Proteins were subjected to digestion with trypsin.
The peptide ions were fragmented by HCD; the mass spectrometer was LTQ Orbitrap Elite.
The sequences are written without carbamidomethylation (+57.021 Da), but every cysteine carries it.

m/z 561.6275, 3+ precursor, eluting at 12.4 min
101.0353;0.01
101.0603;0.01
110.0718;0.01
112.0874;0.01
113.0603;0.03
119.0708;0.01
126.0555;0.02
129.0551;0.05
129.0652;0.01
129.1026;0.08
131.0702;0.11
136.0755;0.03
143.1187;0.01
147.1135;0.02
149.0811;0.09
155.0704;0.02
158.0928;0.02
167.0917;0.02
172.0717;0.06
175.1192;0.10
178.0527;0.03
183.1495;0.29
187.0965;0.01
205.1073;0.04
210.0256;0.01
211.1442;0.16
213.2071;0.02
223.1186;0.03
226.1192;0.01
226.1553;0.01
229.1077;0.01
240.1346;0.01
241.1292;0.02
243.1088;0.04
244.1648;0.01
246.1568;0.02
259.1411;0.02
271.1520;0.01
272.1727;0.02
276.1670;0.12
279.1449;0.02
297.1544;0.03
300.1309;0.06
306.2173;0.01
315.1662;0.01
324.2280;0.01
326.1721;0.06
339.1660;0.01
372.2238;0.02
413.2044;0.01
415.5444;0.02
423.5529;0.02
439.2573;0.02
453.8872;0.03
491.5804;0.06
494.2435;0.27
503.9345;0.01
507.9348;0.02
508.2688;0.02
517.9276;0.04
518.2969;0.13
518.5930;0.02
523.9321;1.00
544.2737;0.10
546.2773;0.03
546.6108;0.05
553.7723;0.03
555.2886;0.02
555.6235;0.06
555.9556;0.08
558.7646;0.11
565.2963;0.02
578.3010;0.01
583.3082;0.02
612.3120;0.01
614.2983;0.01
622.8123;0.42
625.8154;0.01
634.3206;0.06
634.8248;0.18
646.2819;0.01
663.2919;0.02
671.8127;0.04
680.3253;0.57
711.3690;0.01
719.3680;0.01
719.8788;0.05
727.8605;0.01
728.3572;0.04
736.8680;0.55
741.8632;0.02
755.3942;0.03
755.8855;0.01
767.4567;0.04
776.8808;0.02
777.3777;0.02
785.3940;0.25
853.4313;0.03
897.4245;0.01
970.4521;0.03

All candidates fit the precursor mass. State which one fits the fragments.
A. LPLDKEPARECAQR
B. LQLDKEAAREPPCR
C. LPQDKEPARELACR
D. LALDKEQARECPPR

A, namely LPLDKEPARECAQR.

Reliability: 99%
Fragment assignments: imm. R-17 (112.0874), y1-17 (158.0928), y1 (175.1192), a2 (183.1495), b2 (211.1442), b3-18 (306.2173), b3 (324.2280), internal PLD (326.1721), b4 (439.2573), y11^3 (453.8872), y12^3 (491.5804), y8^2 (494.2435), y13^3 (523.9321), p-18^3 (555.6235), p-17^3 (555.9556), y9^2 (558.7646), internal PLDKE (583.3082), y10-17^2 (614.2983), y10^2 (622.8123), y5 (663.2919), y11-17^2 (671.8127), y11^2 (680.3253), y12-18^2 (727.8605), y12-17^2 (728.3572), y12^2 (736.8680), y13-17^2 (776.8808), y13-17^2+i (777.3777), y13^2 (785.3940), y8-17 (970.4521)